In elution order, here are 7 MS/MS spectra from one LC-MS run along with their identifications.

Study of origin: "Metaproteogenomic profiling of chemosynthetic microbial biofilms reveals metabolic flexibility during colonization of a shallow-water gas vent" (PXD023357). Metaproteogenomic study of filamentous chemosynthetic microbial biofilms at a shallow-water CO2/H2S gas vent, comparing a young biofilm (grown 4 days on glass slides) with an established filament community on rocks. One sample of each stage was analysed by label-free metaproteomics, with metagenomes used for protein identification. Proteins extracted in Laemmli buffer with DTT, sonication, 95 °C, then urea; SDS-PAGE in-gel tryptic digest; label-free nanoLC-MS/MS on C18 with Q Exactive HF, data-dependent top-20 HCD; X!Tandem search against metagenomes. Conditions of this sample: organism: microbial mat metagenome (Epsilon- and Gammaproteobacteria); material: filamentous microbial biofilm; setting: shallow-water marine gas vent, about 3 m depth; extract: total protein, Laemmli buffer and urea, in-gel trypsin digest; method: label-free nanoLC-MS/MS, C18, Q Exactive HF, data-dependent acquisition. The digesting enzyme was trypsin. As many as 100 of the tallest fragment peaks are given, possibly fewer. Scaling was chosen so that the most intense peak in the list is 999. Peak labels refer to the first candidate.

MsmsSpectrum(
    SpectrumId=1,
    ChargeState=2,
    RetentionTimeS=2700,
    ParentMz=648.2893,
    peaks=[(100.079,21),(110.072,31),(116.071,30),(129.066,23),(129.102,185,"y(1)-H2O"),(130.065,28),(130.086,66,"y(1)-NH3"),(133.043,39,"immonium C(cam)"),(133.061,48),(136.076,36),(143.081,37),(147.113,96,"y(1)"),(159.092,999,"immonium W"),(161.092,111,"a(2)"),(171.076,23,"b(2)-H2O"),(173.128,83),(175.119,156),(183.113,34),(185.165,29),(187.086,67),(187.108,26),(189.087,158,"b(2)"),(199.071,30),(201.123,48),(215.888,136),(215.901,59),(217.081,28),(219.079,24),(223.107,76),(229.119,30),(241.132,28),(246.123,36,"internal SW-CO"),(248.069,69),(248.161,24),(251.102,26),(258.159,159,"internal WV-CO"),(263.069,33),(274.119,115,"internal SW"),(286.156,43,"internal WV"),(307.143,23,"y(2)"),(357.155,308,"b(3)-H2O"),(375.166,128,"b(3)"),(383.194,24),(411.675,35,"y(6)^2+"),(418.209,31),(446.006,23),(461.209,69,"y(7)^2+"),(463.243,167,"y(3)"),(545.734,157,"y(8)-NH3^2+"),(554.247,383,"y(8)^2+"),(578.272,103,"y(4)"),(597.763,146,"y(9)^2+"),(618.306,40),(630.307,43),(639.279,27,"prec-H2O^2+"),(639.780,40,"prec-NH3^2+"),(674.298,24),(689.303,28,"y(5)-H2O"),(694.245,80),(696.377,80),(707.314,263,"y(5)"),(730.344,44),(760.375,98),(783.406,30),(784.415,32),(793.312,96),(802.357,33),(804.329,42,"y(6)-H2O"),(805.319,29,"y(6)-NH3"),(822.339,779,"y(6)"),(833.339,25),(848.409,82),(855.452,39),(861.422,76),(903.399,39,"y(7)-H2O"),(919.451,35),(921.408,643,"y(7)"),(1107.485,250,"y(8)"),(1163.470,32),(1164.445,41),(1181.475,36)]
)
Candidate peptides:
  TSWVDEDRC[+57.0215]K (prob. 0.99)

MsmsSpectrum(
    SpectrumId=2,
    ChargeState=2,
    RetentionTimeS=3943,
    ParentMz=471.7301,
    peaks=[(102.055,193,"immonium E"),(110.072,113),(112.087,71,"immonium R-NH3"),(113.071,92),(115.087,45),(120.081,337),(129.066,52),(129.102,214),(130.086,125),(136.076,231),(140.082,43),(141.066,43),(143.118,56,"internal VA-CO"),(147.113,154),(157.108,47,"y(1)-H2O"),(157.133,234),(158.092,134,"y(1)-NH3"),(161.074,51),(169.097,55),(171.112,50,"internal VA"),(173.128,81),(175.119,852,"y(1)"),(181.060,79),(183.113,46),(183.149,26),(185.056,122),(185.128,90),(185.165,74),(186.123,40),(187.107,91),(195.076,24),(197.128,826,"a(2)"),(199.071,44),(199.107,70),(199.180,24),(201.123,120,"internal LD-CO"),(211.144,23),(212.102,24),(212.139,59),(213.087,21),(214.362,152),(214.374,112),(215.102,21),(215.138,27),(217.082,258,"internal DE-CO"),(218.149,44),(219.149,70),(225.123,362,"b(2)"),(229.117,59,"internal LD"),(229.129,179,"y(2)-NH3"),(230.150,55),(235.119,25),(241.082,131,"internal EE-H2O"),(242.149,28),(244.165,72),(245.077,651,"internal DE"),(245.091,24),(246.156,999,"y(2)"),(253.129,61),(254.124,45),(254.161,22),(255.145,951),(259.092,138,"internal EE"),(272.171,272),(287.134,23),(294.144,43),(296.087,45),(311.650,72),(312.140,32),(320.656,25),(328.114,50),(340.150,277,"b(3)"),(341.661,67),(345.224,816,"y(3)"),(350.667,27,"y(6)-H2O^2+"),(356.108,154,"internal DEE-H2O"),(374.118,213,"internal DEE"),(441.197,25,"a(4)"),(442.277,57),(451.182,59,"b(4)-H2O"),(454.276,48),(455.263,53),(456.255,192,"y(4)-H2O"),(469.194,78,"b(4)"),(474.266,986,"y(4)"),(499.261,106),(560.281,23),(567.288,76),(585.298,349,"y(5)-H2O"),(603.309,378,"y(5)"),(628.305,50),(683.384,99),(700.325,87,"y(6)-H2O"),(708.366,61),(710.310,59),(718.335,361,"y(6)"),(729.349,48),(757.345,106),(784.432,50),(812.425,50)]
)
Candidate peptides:
  [-17.0265]-QLDEEVAR (prob. 0.99)

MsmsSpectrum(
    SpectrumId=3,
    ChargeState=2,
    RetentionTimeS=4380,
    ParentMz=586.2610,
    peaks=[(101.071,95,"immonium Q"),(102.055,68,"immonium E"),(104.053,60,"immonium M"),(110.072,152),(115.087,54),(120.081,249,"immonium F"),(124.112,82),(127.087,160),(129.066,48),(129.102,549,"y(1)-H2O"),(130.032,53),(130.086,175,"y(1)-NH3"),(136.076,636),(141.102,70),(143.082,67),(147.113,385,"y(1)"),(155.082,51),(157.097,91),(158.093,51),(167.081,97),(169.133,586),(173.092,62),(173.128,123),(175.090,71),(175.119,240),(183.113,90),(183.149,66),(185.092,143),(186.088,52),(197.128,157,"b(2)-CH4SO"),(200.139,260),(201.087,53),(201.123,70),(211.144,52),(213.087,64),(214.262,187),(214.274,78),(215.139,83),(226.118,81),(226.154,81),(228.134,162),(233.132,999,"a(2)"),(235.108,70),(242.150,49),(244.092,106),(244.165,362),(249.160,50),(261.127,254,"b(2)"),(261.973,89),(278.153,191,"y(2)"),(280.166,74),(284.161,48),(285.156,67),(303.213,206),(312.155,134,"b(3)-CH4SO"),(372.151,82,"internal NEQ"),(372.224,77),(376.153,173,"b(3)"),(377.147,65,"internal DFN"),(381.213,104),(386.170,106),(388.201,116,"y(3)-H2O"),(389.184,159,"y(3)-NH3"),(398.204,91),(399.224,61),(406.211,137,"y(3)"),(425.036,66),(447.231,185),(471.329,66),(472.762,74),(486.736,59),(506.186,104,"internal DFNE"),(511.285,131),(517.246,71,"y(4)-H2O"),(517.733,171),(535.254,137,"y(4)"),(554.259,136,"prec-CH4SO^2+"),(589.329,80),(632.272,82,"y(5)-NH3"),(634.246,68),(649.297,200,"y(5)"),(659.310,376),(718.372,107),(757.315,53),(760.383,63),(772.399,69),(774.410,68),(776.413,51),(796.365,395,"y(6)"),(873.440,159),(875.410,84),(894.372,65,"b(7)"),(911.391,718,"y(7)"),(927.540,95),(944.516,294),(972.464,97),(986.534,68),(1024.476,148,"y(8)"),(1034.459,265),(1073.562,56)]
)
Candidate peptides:
  M[+15.9949]LDFNEQMK (prob. 0.99)

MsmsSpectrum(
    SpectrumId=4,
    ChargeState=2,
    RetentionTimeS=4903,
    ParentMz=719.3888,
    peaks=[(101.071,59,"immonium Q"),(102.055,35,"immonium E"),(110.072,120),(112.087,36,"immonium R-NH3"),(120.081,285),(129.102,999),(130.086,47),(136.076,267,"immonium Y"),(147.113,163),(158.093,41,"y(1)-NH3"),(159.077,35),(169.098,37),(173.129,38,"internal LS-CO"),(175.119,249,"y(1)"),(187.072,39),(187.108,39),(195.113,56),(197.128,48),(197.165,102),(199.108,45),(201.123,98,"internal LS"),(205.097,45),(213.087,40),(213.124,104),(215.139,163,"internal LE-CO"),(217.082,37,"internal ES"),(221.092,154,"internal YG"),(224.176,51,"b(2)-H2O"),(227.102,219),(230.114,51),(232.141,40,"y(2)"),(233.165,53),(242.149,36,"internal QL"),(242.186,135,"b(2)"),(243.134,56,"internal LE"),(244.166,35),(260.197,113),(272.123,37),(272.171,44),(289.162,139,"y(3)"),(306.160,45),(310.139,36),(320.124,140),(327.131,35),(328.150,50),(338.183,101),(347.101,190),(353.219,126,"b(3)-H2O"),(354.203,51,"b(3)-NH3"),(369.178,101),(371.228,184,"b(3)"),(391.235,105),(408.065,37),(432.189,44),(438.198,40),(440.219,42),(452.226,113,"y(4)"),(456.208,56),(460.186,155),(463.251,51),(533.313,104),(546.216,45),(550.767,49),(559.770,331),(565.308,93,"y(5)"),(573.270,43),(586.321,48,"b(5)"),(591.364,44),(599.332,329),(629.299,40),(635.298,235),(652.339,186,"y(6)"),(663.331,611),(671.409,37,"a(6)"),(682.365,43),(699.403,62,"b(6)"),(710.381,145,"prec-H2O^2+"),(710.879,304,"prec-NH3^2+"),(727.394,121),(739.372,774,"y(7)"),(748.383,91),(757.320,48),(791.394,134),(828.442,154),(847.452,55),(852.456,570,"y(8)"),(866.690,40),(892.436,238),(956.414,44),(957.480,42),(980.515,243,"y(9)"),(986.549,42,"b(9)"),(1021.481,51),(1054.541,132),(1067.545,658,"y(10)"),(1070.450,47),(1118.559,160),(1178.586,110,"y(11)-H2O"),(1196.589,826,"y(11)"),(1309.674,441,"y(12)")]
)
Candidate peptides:
  KLESQLSSLYGGR (prob. 0.99)

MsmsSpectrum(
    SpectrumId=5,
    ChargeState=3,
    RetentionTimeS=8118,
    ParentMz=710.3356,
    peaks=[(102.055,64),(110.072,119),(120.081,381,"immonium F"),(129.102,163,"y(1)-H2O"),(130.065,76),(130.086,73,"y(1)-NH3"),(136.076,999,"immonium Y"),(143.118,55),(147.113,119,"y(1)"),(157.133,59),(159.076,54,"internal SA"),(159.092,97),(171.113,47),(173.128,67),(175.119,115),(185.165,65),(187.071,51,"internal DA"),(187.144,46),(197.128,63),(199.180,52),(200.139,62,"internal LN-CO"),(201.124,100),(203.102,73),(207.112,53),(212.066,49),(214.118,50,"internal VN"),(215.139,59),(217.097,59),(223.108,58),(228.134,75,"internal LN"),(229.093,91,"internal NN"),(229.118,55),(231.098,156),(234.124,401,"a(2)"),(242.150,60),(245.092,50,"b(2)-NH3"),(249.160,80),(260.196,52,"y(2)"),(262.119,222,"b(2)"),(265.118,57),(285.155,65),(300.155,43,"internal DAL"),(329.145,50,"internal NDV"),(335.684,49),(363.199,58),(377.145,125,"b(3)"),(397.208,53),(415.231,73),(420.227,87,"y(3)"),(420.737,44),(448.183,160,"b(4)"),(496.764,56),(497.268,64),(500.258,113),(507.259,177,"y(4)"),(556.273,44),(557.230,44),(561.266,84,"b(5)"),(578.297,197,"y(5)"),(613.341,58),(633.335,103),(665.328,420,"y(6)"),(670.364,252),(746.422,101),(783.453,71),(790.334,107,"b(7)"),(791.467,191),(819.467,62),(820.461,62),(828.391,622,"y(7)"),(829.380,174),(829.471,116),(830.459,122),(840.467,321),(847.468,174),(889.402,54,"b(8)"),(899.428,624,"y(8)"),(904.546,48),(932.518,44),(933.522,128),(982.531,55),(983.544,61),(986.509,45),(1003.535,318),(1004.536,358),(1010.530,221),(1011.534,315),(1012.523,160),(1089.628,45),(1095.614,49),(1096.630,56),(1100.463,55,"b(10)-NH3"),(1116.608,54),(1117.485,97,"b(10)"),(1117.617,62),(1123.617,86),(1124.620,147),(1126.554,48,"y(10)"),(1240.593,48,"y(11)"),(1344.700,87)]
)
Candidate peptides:
  NFDALNDVNNLAYSASC[+57.0215]IK (prob. 0.99)
Probable second peptide in the scan: RIEYALTYIYGIGLHTSR (3+), giving y(1) 175.12, y(3) 363.20, y(4) 500.26, y(5) 613.34, b(5) 633.34, y(6) 670.36, b(6) 746.42, y(8) 840.47, b(7) 847.47, y(9) 1003.54, b(8) 1010.53, y(10) 1116.61, b(9) 1123.62

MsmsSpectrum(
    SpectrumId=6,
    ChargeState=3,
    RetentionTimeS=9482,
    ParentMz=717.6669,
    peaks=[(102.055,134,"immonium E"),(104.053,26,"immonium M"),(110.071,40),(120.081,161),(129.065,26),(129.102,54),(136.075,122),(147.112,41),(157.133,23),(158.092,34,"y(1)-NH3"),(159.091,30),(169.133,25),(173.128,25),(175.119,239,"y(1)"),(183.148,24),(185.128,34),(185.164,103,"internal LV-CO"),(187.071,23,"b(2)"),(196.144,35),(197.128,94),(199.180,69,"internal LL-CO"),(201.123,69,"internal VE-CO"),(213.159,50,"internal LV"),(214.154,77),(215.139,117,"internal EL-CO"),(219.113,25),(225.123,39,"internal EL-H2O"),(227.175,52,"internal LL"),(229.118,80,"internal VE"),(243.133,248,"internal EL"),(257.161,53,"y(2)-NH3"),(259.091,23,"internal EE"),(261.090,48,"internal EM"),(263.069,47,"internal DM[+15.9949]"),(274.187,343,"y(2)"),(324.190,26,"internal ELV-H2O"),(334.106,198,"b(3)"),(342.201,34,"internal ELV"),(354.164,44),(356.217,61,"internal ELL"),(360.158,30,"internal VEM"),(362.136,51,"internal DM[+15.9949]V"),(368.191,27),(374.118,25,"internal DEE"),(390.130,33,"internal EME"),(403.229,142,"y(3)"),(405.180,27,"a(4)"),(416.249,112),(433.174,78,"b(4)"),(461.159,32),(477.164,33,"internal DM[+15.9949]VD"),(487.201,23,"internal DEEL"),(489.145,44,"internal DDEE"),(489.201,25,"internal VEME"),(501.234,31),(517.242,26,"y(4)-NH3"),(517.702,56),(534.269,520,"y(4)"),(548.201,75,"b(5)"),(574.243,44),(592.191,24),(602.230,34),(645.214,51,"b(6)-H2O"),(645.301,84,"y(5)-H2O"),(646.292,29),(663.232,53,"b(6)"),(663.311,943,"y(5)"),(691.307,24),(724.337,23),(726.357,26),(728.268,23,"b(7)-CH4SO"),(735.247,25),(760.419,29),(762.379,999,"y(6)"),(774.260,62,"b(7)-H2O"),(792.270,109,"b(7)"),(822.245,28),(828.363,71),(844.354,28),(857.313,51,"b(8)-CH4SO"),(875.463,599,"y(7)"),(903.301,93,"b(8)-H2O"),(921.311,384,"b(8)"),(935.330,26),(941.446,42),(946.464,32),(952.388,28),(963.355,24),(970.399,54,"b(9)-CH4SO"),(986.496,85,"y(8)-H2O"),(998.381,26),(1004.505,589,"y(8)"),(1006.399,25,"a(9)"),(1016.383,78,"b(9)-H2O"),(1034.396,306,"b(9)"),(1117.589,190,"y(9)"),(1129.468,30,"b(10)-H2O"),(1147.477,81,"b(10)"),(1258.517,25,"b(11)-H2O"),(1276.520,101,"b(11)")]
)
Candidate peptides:
  ADM[+15.9949]VDDEELLELVEMEVR (prob. 0.99)

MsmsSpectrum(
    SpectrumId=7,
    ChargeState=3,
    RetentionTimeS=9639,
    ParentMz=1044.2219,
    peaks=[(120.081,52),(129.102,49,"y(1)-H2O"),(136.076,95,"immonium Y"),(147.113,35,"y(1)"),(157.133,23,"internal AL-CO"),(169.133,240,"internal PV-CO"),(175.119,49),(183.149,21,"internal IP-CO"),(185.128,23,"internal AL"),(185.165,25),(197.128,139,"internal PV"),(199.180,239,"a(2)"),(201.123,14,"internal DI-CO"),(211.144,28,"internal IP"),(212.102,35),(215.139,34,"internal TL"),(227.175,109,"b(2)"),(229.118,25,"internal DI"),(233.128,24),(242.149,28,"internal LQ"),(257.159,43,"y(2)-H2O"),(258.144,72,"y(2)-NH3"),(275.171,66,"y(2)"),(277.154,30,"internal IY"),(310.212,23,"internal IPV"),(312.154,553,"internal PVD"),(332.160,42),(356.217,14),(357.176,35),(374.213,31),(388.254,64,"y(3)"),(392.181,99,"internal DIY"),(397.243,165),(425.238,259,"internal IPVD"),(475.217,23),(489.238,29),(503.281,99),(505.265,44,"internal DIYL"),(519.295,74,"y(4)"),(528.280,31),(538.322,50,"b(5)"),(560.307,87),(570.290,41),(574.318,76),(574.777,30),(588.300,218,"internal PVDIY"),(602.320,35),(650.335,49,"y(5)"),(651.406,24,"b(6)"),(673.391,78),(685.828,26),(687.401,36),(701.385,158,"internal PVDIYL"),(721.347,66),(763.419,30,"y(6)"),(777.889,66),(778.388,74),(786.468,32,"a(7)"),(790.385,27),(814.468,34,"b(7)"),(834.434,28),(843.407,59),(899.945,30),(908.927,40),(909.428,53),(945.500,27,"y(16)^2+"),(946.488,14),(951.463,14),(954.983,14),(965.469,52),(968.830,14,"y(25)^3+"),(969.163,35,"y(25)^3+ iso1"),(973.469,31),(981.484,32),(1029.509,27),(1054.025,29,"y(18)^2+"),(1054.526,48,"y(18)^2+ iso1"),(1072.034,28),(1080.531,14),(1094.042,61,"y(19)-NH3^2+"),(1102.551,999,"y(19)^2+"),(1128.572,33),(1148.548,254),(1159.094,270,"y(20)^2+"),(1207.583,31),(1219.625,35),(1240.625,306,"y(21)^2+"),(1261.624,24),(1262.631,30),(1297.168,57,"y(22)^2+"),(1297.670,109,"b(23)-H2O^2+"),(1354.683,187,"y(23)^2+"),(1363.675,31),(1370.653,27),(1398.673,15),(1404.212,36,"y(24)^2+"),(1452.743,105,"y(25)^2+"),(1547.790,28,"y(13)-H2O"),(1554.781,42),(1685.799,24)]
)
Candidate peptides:
  IIPVDIYLPGC[+57.0215]APRPETLQYALMMLQK (prob. 0.99)